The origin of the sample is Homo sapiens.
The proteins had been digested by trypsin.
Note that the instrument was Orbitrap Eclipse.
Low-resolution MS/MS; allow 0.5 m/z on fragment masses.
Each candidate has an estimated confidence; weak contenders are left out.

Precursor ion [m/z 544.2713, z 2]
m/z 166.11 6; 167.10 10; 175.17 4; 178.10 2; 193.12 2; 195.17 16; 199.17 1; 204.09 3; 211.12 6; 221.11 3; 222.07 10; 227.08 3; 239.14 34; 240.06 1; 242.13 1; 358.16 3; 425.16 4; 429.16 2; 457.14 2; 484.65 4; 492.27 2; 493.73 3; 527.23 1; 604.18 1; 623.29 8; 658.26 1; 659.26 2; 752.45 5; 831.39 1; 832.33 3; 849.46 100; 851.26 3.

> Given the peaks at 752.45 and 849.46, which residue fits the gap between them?
The two peaks differ by 97.01; this matches proline (P), residue mass 97.05.

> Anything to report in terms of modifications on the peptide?
None to report.

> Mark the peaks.
m/z 175.17: y_1
m/z 623.29: y_5
m/z 752.45: y_6
m/z 849.46: y_7
m/z 425.16: y_7 2+
m/z 493.73: y_8 2+
m/z 239.14: b_2
m/z 832.33: y_7-NH3
m/z 221.11: b_2-H2O
m/z 222.07: b_2-NH3
m/z 211.12: a_2

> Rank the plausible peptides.
1) THPEMVFAR (0.99)

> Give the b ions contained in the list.
b2.

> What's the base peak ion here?
That's y_7 at m/z 849.46, in other words the last 7 residues (PEMVFAR), charge 1+.

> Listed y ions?
y1, y5, y6, y7 and y8.